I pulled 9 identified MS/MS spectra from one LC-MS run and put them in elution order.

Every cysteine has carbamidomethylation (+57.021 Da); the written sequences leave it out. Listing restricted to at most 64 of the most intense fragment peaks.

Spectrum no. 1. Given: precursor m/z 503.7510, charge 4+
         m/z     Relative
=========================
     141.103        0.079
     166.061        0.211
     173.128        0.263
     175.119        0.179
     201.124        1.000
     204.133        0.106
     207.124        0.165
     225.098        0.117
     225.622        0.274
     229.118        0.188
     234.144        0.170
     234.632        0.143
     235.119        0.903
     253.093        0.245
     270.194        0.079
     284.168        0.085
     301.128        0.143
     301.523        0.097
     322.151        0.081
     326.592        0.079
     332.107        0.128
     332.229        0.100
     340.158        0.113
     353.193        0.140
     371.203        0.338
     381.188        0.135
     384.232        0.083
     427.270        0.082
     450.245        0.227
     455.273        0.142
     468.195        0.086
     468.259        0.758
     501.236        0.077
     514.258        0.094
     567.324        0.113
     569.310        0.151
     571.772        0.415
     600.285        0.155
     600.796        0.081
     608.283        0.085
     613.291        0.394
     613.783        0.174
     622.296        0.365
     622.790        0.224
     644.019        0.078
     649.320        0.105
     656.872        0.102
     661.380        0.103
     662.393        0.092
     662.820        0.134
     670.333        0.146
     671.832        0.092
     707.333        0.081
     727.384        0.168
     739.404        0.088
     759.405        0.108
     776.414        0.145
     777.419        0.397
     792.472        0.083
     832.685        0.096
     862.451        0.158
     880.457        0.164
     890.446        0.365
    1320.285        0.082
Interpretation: LRNANSAYHDTVAMPHSK
Confidence: 99%
Annotated peaks:
234.144: y_2
371.203: y_3
468.259: y_4
234.632: y_4^2+
670.333: y_6
270.194: b_2
384.232: b_3
455.273: b_4
569.310: b_5
727.384: b_7
890.446: b_8
514.258: b_9^2+
571.772: b_10^2+
622.296: b_11^2+
671.832: b_12^2+
707.333: b_13^2+
353.193: y_3-H2O
450.245: y_4-H2O
613.291: b_11-H2O^2+
613.783: b_11-NH3^2+
662.820: b_12-H2O^2+
862.451: a_8
322.151: int(PHS)

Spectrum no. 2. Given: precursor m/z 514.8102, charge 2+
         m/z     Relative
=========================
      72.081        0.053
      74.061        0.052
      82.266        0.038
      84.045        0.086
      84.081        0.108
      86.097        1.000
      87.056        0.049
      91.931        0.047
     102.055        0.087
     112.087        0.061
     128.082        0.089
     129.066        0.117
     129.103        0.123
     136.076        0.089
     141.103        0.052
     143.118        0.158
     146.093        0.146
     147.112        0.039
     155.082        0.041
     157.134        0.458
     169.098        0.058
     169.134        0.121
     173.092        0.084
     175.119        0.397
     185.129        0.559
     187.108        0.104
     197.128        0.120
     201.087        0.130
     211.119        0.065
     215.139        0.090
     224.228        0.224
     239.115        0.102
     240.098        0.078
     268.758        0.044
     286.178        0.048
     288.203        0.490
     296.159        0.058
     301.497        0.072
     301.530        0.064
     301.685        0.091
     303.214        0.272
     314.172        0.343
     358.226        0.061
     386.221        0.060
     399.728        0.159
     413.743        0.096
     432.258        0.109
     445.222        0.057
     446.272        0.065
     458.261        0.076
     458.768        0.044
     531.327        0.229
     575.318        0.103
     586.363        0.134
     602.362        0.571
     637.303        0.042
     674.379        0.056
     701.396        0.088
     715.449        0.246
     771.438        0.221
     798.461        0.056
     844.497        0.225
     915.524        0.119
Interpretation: IAEIAVEKR
Confidence: 99%
Annotated peaks:
175.119: y_1
303.214: y_2
432.258: y_3
531.327: y_4
602.362: y_5
301.685: y_5^2+
715.449: y_6
358.226: y_6^2+
844.497: y_7
915.524: y_8
458.261: y_8^2+
185.129: b_2
314.172: b_3
413.743: y_7-H2O^2+
296.159: b_3-H2O
157.134: a_2
286.178: a_3
173.092: int(AE-CO)
201.087: int(AE)
72.081: V immonium
84.045: E-H2O immonium
84.081: K-NH3 immonium
86.097: L/I immonium
102.055: E immonium
112.087: R-NH3 immonium

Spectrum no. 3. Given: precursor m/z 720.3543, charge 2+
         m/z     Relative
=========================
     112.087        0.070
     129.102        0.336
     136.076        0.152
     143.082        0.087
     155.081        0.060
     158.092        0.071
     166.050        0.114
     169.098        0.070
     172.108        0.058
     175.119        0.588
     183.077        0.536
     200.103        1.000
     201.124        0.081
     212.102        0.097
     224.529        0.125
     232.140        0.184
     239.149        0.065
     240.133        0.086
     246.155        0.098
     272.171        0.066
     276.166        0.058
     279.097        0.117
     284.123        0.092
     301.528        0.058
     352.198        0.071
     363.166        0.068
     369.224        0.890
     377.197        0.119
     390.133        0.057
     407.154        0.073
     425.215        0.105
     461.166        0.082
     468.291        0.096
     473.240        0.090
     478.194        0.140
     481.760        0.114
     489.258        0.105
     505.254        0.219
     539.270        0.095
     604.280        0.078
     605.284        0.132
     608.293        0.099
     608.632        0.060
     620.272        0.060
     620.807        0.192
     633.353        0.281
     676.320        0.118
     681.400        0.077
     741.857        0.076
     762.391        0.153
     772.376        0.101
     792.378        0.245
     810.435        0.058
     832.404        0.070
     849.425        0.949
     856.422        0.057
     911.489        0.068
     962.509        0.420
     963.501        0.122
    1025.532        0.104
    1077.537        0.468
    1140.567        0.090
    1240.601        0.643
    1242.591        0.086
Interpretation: AQYDISEKQMAR
Confidence: 99%
Annotated peaks:
175.119: y_1
246.155: y_2
377.197: y_3
505.254: y_4
633.353: y_5
762.391: y_6
849.425: y_7
425.215: y_7^2+
962.509: y_8
481.760: y_8^2+
1077.537: y_9
539.270: y_9^2+
1240.601: y_10
620.807: y_10^2+
200.103: b_2
363.166: b_3
478.194: b_4
158.092: y_1-NH3
832.404: y_7-NH3
473.240: y_8-NH3^2+
676.320: y_11-NH3^2+
183.077: b_2-NH3
461.166: b_4-NH3
172.108: a_2
201.124: int(IS)
279.097: int(YD)
407.154: int(QYD)
112.087: R-NH3 immonium
136.076: Y immonium
Apparently also in the isolation window: AASADNTENVVPPR [z=2] - b_2 143.082, y_2 272.171, y_3 369.224, y_4 468.291, y_6 681.400, y_8 911.489, y_9 1025.532, y_10 1140.567

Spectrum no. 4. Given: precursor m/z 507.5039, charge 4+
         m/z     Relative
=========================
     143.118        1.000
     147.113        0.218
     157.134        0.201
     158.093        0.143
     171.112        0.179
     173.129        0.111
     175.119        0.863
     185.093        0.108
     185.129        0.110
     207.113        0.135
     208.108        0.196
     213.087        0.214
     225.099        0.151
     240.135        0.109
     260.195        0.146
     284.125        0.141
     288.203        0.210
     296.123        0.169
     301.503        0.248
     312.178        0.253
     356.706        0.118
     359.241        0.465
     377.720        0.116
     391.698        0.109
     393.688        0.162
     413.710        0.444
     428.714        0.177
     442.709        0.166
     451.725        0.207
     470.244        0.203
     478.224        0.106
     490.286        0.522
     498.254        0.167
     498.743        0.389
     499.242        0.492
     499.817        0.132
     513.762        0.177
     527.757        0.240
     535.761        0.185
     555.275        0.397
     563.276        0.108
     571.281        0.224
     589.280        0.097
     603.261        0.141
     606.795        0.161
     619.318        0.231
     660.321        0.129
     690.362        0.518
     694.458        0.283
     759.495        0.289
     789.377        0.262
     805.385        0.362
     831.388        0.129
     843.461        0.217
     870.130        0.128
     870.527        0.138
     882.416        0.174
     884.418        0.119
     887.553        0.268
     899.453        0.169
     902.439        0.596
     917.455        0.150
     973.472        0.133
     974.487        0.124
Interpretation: GLSHGHAGSLHAPDAEMALR
Confidence: 99%
Annotated peaks:
175.119: y_1
288.203: y_2
359.241: y_3
490.286: y_4
619.318: y_5
690.362: y_6
805.385: y_7
902.439: y_8
451.725: y_8^2+
973.472: y_9
171.112: b_2
589.280: b_6
660.321: b_7
917.455: b_10
527.757: b_11^2+
563.276: b_12^2+
158.093: y_1-NH3
884.418: y_8-H2O
240.135: b_3-H2O
571.281: b_6-H2O
393.688: b_9-H2O^2+
899.453: b_10-H2O
143.118: a_2
157.134: int(AL-CO)
185.093: int(PD-CO)
185.129: int(AL)
213.087: int(PD)
225.099: int(SH)
284.125: int(APD)

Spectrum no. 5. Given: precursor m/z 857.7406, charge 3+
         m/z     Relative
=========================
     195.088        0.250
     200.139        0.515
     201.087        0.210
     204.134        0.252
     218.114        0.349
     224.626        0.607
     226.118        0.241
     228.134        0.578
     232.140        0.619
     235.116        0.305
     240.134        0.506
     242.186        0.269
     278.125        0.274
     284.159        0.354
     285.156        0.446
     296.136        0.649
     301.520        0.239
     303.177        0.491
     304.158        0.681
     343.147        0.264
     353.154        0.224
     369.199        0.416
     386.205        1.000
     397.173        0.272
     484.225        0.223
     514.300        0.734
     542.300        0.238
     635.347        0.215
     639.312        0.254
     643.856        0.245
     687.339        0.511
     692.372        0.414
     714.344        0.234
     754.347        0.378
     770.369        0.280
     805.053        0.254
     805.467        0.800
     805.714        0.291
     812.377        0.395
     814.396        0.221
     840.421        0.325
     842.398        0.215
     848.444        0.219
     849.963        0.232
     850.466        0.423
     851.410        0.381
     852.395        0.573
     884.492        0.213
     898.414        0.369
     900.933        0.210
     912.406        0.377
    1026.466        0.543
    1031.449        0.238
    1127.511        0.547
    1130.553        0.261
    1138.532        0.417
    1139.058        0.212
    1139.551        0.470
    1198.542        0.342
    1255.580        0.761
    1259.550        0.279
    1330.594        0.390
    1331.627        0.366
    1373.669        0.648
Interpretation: TGHGDTTTVGAEAPHLQEWVDRGH
Confidence: 90%
Annotated peaks:
369.199: y_3
484.225: y_4
898.414: y_7
1026.466: y_8
1139.551: y_9
1373.669: y_11
687.339: y_11^2+
851.410: y_15^2+
900.933: y_16^2+
1138.532: y_21^2+
296.136: b_3
353.154: b_4
1127.511: b_12
1198.542: b_13
195.088: y_2-H2O
714.344: y_12-NH3^2+
814.396: y_14-NH3^2+
842.398: y_15-H2O^2+
278.125: b_3-H2O
852.395: b_9-H2O
228.134: int(VGA)

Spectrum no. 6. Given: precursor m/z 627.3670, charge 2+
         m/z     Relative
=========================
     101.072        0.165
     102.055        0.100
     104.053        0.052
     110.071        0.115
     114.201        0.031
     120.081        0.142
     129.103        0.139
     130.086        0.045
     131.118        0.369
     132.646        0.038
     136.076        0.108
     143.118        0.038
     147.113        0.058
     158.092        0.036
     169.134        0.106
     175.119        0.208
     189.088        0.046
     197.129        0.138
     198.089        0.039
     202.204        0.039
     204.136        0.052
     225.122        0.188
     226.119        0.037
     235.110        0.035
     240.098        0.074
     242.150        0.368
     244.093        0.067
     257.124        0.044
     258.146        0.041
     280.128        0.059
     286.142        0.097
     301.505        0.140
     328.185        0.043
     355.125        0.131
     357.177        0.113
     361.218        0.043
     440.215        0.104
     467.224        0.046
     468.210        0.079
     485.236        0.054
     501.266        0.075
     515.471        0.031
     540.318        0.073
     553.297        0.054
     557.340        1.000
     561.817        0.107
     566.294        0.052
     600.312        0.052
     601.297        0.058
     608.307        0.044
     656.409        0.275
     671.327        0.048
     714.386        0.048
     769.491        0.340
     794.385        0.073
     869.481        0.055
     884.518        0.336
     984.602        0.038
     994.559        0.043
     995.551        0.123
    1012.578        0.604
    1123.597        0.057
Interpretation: IQQDLVPVSVR
Confidence: 99%
Annotated peaks:
175.119: y_1
361.218: y_3
557.340: y_5
656.409: y_6
769.491: y_7
884.518: y_8
1012.578: y_9
242.150: b_2
485.236: b_4
158.092: y_1-NH3
540.318: y_5-NH3
994.559: y_9-H2O
995.551: y_9-NH3
561.817: y_10-H2O^2+
225.122: b_2-NH3
467.224: b_4-H2O
468.210: b_4-NH3
169.134: int(VP-CO)
197.129: int(VP)
244.093: int(QD)
257.124: int(QQ)
328.185: int(DLV)
357.177: int(QDL)
101.072: Q immonium

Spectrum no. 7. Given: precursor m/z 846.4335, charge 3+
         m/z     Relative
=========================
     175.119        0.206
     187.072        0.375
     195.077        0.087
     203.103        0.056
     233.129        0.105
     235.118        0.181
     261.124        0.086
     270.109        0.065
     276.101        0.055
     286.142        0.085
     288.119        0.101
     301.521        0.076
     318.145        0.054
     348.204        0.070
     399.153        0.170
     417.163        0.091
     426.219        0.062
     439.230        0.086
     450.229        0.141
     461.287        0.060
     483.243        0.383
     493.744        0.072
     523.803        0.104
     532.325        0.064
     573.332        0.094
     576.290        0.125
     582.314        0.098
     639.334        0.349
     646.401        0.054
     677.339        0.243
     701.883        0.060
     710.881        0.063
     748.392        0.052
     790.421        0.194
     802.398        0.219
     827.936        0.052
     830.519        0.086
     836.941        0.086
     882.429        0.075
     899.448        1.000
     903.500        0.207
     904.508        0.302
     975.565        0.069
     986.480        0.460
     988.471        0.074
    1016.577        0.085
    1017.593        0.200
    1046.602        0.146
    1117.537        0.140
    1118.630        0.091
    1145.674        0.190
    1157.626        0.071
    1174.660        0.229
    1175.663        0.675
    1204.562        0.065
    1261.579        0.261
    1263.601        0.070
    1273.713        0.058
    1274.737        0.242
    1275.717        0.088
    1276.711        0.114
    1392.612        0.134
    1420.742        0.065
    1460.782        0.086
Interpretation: ALKPHLLGSEVMGSMSPYGVGGGHR
Confidence: 99%
Annotated peaks:
175.119: y_1
426.219: y_4
483.243: y_5
582.314: y_6
639.334: y_7
802.398: y_8
899.448: y_9
450.229: y_9^2+
986.480: y_10
493.744: y_10^2+
1117.537: y_11
1204.562: y_12
1261.579: y_13
1392.612: y_14
830.519: b_8
1046.602: b_10
523.803: b_10^2+
1145.674: b_11
573.332: b_11^2+
1276.711: b_12
710.881: b_14^2+
882.429: y_9-NH3
701.883: b_14-H2O^2+
233.129: int(PY-CO)
235.118: int(PH)
261.124: int(PY)
276.101: int(MGS)
318.145: int(PYG)
348.204: int(PHL)
461.287: int(PHLL)
Apparently also in the isolation window: ETGEVGTLLITHYTR [z=2] - b_3 288.119, b_4 417.163, y_3 439.230, y_4 576.290, y_5 677.339, y_6 790.421, y_7 903.500, y_10 1174.660

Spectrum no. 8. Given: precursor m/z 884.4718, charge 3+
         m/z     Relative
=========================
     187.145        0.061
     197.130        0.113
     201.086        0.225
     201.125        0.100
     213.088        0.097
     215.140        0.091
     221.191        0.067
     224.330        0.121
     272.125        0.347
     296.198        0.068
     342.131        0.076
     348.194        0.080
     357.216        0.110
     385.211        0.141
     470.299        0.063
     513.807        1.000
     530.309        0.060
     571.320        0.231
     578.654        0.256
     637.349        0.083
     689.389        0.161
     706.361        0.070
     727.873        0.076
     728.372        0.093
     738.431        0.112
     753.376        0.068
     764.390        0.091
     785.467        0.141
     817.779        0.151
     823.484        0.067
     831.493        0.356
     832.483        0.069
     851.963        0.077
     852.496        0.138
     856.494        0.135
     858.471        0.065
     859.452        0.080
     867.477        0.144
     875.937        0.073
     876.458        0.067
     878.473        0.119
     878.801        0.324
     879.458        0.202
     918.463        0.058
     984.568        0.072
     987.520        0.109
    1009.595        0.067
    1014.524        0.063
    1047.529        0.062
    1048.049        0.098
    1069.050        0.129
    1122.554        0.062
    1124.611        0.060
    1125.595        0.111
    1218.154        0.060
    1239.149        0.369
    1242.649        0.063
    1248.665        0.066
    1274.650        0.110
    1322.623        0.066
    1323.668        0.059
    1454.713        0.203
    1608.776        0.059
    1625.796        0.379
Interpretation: AEALLYAADRAEHVDSVIRPALDR
Confidence: 90%
Annotated peaks:
571.320: y_5
470.299: y_8^2+
513.807: y_9^2+
689.389: y_12^2+
867.477: y_15^2+
817.779: y_22^3+
201.086: b_2
272.125: b_3
385.211: b_4
918.463: b_9
1274.650: b_12
706.361: b_13^2+
1625.796: b_15
1239.149: b_23^2+
823.484: y_7-NH3
1009.595: y_9-NH3
1124.611: y_10-NH3
858.471: y_15-H2O^2+
987.520: y_18-NH3^2+
1069.050: y_19-NH3^2+
1125.595: y_20-NH3^2+
1608.776: b_15-NH3
357.216: a_4
878.473: prec-H2O^3+
878.801: prec-NH3^3+
348.194: int(LYA)
Apparently also in the isolation window: LTVPDEEQAAALAVAGGR [z=2] - b_2 215.140, y_6 530.309, y_9 785.467, y_11 984.568, y_13 1242.649

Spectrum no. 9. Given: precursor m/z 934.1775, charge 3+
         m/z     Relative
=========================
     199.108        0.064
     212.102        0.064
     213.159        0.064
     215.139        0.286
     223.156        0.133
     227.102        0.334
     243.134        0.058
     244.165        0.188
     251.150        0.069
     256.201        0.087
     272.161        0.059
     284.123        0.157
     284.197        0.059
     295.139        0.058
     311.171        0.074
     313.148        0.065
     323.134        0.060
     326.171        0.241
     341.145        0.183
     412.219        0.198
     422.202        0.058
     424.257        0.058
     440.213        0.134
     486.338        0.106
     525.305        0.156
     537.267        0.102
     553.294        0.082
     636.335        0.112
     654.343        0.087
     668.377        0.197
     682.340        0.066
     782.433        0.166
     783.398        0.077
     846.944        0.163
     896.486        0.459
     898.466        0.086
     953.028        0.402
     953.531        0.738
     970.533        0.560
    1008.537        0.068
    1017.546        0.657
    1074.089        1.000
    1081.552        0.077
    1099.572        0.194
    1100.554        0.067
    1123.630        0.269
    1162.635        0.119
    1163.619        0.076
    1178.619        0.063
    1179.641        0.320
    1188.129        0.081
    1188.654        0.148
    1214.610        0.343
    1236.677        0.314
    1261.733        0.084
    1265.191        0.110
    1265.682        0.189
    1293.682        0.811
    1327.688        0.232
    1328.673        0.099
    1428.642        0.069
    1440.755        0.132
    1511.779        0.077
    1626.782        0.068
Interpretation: TLGGPEVLEIVEVERPEPGPSEVLVR
Confidence: 99%
Annotated peaks:
486.338: y_4
953.531: y_9
1179.641: y_11
668.377: y_12^2+
782.433: y_14^2+
846.944: y_15^2+
953.028: y_17^2+
1017.546: y_18^2+
1074.089: y_19^2+
1123.630: y_20^2+
1188.129: y_21^2+
1236.677: y_22^2+
1265.191: y_23^2+
1293.682: y_24^2+
215.139: b_2
272.161: b_3
654.343: b_7
896.486: b_9
1008.537: y_18-H2O^2+
311.171: b_4-H2O
537.267: b_6-H2O
636.335: b_7-H2O
244.165: a_3
199.108: int(PE-CO)
212.102: int(GGP)
213.159: int(VL)
227.102: int(PE)
243.134: int(LE)
284.123: int(GPE)
326.171: int(PEV)
341.145: int(GGPE)
1265.682: y_23^2+ M+1

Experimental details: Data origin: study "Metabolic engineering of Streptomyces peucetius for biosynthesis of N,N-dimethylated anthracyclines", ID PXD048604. The sample was prepared from Streptomyces peucetius subsp. caesius. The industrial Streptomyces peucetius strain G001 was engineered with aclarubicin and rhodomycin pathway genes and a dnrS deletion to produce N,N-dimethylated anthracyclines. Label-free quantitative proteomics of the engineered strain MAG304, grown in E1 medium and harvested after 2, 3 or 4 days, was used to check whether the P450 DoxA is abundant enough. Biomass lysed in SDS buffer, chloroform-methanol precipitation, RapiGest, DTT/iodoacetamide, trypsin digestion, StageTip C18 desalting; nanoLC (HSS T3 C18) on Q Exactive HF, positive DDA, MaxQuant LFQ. Protease: trypsin. The mass spectrometer used was Q Exactive HF, with HCD as the fragmentation method.